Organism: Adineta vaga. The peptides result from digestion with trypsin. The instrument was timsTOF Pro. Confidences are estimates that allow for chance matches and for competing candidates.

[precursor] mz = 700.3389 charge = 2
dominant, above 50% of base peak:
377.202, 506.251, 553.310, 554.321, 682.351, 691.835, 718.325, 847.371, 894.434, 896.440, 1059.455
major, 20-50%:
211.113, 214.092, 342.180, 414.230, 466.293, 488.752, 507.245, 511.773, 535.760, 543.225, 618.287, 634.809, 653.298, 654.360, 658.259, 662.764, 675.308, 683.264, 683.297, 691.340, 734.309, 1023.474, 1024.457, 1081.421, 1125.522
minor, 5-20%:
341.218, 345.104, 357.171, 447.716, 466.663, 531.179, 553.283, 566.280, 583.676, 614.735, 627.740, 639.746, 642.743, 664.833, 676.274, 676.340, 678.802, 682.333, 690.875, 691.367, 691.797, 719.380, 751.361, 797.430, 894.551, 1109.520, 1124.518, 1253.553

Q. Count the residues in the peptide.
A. Number of residues: 12.

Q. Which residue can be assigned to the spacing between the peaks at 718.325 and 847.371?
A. The two peaks differ by 129.046; this matches glutamate (E), residue mass 129.043.

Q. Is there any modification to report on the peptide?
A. No, nothing to report.

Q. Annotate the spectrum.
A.
ion	m/z
y3 +TEK	377.202
y4 +E	506.251
y6 +PD	718.325
y7 +E	847.371
y9 +PD	1059.455
y11(2+) +RL	664.833
b5	553.310
b6 +E	682.351
b8 +PD	894.434
b8(2+)	447.716
b9 +E	1023.474
b10 +T	1124.518
b11 +E	1253.553
b11-18(2+)	618.287
a6	654.360
parent-18(2+)	691.340
parent-17(2+)	691.835

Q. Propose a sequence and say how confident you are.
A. ARLPDEPDETEK
Reliability: 0.99